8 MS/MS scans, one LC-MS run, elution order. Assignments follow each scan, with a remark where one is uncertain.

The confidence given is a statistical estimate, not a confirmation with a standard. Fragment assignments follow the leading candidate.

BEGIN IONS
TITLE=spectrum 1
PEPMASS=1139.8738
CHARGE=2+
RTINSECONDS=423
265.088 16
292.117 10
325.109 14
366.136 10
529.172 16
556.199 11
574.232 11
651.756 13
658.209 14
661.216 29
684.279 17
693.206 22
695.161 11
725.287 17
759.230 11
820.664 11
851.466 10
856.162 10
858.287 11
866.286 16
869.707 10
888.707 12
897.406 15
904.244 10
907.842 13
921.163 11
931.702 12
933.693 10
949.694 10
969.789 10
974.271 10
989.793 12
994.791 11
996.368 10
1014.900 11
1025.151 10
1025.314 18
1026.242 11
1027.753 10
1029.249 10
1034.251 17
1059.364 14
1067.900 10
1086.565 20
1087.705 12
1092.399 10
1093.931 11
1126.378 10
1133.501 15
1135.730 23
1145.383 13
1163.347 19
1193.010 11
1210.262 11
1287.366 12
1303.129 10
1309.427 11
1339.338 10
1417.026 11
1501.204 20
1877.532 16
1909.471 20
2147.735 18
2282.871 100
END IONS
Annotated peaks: no ion series assigned
Possible peptides: no confident match
Precursor neutral mass: 2277.733 Da

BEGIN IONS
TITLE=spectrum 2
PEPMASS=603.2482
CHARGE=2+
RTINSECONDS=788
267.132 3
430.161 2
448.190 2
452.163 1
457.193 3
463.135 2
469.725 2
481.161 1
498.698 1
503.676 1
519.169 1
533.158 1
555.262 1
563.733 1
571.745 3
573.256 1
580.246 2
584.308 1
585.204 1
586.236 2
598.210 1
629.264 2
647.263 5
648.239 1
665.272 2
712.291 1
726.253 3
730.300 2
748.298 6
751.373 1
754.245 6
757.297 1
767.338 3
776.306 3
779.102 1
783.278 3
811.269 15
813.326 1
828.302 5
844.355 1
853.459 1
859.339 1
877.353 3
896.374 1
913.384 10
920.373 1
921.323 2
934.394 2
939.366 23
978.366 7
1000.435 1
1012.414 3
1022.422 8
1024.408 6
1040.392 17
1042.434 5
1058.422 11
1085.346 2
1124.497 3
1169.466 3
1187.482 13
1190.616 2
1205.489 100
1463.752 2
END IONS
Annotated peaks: 267.132 = y2+ +TF | 555.262 = y5+ +CGK | 754.245 = b7+ | 811.269 = b8+ +G | 939.366 = b9+ +K | 1040.392 = b10+ +T | 1022.422 = b10-H2O+ | 726.253 = a7+ | 783.278 = a8+ | 1012.414 = a10+ | 1205.489 = parent+
Possible peptides:
  PYTCGECGKTF (80%)
  other (20%)
Precursor neutral mass: 1204.482 Da

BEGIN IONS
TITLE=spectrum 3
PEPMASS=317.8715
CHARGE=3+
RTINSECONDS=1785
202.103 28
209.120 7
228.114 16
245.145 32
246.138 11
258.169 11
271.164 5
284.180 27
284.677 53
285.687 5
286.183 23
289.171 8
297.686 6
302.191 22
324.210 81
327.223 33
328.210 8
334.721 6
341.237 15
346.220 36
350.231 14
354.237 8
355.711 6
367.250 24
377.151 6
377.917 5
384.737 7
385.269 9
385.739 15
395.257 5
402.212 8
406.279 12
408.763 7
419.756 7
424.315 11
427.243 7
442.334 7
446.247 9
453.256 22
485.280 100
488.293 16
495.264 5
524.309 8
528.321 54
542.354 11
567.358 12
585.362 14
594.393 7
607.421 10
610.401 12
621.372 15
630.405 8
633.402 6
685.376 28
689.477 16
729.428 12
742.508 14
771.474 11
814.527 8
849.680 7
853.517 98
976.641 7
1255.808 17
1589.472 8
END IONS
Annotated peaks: no ion series assigned
Possible peptides: unidentified
Precursor neutral mass: 950.593 Da

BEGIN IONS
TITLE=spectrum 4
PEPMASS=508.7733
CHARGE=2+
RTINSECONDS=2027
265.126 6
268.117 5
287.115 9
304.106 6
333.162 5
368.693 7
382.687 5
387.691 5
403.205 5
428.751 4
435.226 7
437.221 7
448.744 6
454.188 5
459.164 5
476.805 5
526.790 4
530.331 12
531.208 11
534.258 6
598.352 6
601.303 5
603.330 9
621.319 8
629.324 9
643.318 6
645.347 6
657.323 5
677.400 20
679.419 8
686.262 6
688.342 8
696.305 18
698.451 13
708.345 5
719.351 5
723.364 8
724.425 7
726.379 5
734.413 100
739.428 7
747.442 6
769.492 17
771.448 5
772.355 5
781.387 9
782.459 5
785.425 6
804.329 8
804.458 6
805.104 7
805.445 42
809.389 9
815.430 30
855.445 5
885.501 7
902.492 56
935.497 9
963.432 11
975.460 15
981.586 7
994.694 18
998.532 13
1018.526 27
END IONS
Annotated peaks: 530.331 = y4+ | 677.400 = y5+ +F | 734.413 = y6+ +G | 805.445 = y7+ +A | 902.492 = y8+ +P | 643.318 = b6+ | 772.355 = b7+ +E | 885.501 = y8-NH3+ | 265.126 = b3-H2O+
Possible peptides:
  NPAGFRELL (95%)
  NPGAFRELI (5%)
Modified residues: none | Molecular formula: C46H73N13O13 | Theoretical neutral mass: 1015.5451 Da | Backbone bonds with an ion: 7 of 8 | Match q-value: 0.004 | Precursor neutral mass: 1015.532 Da

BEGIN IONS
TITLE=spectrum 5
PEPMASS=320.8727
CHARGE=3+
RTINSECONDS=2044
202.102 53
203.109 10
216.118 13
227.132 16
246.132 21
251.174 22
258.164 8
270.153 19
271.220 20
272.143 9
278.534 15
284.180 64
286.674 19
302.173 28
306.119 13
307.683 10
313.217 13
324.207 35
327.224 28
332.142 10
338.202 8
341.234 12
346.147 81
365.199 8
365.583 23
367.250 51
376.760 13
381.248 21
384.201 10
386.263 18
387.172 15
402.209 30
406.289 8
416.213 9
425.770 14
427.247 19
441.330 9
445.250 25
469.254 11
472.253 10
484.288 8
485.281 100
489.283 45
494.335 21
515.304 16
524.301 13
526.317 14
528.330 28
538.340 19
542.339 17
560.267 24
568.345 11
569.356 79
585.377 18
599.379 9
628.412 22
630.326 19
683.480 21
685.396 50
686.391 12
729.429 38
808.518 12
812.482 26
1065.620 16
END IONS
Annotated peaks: no ion series assigned
Possible peptides: not identified
Precursor neutral mass: 959.596 Da

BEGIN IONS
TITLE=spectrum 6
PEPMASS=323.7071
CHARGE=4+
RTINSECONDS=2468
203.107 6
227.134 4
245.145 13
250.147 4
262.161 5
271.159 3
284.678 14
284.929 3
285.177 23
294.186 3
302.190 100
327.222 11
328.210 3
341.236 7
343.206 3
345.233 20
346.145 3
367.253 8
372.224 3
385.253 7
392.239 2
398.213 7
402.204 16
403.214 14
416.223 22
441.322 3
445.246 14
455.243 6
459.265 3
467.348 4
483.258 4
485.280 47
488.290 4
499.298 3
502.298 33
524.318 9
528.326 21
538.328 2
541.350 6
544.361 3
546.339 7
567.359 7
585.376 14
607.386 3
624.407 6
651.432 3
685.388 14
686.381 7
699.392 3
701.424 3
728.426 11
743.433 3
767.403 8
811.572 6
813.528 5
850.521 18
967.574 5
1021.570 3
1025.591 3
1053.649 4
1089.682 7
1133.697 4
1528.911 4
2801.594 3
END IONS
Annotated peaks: no ion series assigned
Possible peptides: no peptide assigned
Precursor neutral mass: 1290.799 Da

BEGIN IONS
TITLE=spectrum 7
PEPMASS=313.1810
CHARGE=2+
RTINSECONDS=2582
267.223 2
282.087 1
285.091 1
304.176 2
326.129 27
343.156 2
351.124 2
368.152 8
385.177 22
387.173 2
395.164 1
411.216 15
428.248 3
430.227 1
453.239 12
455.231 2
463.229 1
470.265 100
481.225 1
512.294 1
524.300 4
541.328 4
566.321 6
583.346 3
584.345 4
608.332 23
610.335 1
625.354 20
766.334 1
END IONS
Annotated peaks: no ion series assigned
Possible peptides: unknown
Precursor neutral mass: 624.347 Da

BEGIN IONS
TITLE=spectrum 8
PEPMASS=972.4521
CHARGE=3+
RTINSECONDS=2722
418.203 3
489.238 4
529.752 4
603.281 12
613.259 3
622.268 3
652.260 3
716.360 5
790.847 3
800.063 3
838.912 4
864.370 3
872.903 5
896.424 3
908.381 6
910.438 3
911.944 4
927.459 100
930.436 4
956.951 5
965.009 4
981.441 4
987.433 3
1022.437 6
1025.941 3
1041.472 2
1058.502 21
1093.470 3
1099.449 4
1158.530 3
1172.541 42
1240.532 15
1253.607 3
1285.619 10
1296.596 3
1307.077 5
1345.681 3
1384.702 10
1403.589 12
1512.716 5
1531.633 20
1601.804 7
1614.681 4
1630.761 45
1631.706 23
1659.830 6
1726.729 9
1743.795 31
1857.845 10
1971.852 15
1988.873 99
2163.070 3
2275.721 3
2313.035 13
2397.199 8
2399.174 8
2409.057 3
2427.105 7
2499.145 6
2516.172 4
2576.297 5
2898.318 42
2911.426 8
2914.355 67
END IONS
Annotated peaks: 418.203 = y3+ +DQR | 489.238 = y4+ +A | 603.281 = y5+ +N | 716.360 = y6+ +L | 927.459 = y8+ +PN | 1058.502 = y9+ +M | 529.752 = y9++ | 1172.541 = y10+ +N | 1285.619 = y11+ +L | 1384.702 = y12+ +V | 911.944 = y15++ +FYQ | 652.260 = b6+ | 908.381 = b8+ +QQ | 1022.437 = b9+ +N | 1093.470 = b10+ +A | 1240.532 = b11+ +F | 1403.589 = b12+ +Y | 1531.633 = b13+ +Q | 1743.795 = b15+ +VL | 1857.845 = b16+ +N | 1988.873 = b17+ +M | 2313.035 = b20+ +PNL | 2427.105 = b21+ +N | 1307.077 = b23++ +AD | 910.438 = y8-NH3+ | 1041.472 = y9-NH3+ | 1971.852 = b17-NH3+ | 2409.057 = b21-H2O+
Possible peptides:
  AQHDEAQQNAFYQVLNMPNLNADQR (90%)
Modified residues: none | Molecular formula: C123H187N39O42S | Theoretical neutral mass: 2914.3417 Da | Backbone bonds with an ion: 16 of 24 | Precursor neutral mass: 2914.334 Da

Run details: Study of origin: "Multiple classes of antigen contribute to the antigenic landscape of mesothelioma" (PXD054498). Taxonomy: Homo sapiens. Recorded for this sample: material: pleural effusion cells; clinical group: epithelioid malignant pleural mesothelioma; extract: HLA class I peptides (W6/32 immunoprecipitation). Digestion enzyme: none used. Measured on Bruker Daltonics timsTOF series.